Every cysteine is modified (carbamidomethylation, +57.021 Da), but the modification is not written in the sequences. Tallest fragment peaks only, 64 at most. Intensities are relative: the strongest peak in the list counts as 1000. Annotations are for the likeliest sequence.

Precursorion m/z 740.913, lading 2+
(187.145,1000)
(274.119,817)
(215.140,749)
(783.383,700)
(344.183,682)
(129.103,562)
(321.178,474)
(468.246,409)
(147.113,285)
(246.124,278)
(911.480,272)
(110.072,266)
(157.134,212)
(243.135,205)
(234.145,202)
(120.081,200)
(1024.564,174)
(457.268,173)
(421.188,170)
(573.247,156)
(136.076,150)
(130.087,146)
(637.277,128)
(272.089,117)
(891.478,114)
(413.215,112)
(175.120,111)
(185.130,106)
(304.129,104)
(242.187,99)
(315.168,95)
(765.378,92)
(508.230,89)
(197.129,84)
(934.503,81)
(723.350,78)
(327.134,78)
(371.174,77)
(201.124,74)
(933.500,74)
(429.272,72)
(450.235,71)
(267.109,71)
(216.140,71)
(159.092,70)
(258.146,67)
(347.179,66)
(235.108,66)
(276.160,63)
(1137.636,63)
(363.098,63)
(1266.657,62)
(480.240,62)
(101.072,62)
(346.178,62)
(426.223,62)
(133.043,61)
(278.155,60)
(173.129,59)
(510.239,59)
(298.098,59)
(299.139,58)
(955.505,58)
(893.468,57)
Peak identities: y1 +K = 147.113, y2 +E = 276.160, y3 +H = 413.215, y4 +C = 573.247, y6 +PL = 783.383, y7 +K = 911.480, y8 +I = 1024.564, b2 +TL = 215.140, b3 +E = 344.183, b4 +I = 457.268, y1-H2O = 129.103, y1-NH3 = 130.087, y2-H2O = 258.146, y6-H2O = 765.378, y7-H2O = 893.468, b2-H2O = 197.129, a2 = 187.145, a4 = 429.272, IK internal = 242.187, LE internal = 243.135, HE internal = 267.109, CH internal = 298.098, PLC internal = 371.174, PLCHE internal = 637.277, immonium H = 110.072, immonium C(cam) = 133.043
What it could be: {"TLEIIKPLCHEK": "high, 99%"}
Modified residues: only the fixed ones
Formula: C66H113N17O19S
Matched intensity: 56%
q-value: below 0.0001
From protein: Porphobilinogen deaminase (pda-1, Q6MW51)
Taxon: Neurospora crassa
Precursor neutral mass: 1479.811 Da
Stretches of unproven order: T1-L2, P7-L8

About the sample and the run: In terms of species, the sample is from Neurospora crassa. The sample: strain: FGSC 2489; genotype: wild type; medium: Vogel's salts, pre-grown on 2% sucrose; treatment: cellobiose; dose: 0.5%; time: 2 minute. Cleaved with trypsin. Run on Q Exactive.